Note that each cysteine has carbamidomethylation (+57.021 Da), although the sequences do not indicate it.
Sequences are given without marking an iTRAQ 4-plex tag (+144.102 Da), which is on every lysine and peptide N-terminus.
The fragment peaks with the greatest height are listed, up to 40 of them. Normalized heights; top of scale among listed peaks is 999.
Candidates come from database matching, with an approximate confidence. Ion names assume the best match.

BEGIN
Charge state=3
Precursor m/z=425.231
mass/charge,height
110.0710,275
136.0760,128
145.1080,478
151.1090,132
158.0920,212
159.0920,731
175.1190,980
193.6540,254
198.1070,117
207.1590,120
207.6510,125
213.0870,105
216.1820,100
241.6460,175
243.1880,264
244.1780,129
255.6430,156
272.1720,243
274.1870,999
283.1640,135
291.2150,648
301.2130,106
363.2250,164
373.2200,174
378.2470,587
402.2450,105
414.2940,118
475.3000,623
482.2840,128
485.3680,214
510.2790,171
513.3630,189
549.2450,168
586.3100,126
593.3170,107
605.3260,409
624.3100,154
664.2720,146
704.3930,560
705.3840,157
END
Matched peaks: 175.1190: y1, 274.1870: y2, 549.2450: y4, 664.2720: y5, 301.2130: b1, 151.1090: b1++, 414.2940: b2, 207.6510: b2++, 513.3630: b3, 363.2250: b5++, 158.0920: y1-NH3, 485.3680: a3, 145.1080: tag ion
Putative IDs: {"RLVPDCDVR": "firm, 99%"}
Modified residues: only the fixed ones
Calculated mass: 1272.6730 Da
Share of listed intensity explained: 37%
Cleavages seen: 7 of 8
Source protein: Hexokinase-2 (Hk2, O08528)
Location: 433-441
Protein's organism: Mus musculus
Neutral mass: 1272.671 Da

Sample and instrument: The sample was taken from Mus musculus. Recorded for this sample: material: sperm; itraq mix: Cmtm4 knockout and wild type. Digestion of the proteins employed trypsin. The measurements were made on Q Exactive.